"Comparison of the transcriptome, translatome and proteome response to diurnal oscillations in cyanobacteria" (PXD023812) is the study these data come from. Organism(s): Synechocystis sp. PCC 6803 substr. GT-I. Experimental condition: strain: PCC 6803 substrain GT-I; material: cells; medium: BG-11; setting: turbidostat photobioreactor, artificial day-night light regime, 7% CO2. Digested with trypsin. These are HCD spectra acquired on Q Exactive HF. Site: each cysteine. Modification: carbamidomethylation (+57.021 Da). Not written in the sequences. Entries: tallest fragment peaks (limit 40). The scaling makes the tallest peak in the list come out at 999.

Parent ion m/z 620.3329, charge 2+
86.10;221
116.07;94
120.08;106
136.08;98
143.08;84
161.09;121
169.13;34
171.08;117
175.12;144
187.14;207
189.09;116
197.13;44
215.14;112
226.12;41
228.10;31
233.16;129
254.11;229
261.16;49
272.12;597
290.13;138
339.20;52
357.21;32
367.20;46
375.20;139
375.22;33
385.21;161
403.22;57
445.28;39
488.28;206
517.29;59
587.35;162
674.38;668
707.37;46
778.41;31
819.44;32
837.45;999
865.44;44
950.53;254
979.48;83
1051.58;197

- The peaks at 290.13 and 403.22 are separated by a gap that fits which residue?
  Gap 113.09: leucine or isoleucine (L/I), residue mass 113.08.

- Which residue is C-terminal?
  R, arginine.

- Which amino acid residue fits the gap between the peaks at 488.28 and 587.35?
  Gap 99.07: valine (V), residue mass 99.07.

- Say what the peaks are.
  y1 175.12, y3 375.20, y4 488.28, y5 587.35, y6 674.38, y7 837.45, y8 950.53, y9 1051.58, b2 189.09, b3 290.13, b4 403.22, y7-H2O 819.44, y9-H2O 2+ 517.29, b2-H2O 171.08, b3-H2O 272.12, b4-H2O 385.21, a2 161.09, a4 375.22, int TL-CO 187.14, int TL-H2O 197.13, int TL 215.14, imm(L/I) 86.10, imm(Y) 136.08

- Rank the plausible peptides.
  STTLYSVLAER (confidence 0.99)

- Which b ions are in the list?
  b2, b3 and b4.